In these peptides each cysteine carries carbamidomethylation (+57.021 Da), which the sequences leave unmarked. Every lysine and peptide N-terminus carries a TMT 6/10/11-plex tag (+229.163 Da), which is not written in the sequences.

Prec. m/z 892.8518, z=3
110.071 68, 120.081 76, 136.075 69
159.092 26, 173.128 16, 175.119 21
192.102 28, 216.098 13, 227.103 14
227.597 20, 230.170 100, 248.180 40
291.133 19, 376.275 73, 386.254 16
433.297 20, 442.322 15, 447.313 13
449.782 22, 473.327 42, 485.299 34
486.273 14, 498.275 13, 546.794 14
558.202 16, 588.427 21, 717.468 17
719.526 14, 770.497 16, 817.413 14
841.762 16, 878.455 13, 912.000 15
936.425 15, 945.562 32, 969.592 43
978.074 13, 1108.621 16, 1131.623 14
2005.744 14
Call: LVAGSLAGAIAQSSIYPMEVLK
Conf.: 90%
Molecular formula: C116[13C]8H208N26[15N]2O34S | Mass error: -0.1 ppm | Matched intensity: 39% | Bonds covered: 8 of 21 | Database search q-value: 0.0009 | From protein: Mitochondrial adenyl nucleotide antiporter SLC25A25 (Slc25a25, A2ASZ8) | Neutral mass: 2675.534 Da | Order taken from the database: L1-V2, A3-L6, A7-A9, I10-I15, P17-M18, V20-L21
Ion assignments: 230.170 (tag ion), 376.275 (y1), 136.075 (Y immonium), 969.592 (b9), 945.562 (y6), 588.427 (y3), 717.468 (y4), 770.497 (b6), 1108.621 (y7), 442.322 (b2), 216.098 (int AGS)

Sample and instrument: The specimen is from Mus musculus. Cleavage enzyme: trypsin. Instrument: Orbitrap Exploris 240 (fragmentation by HCD).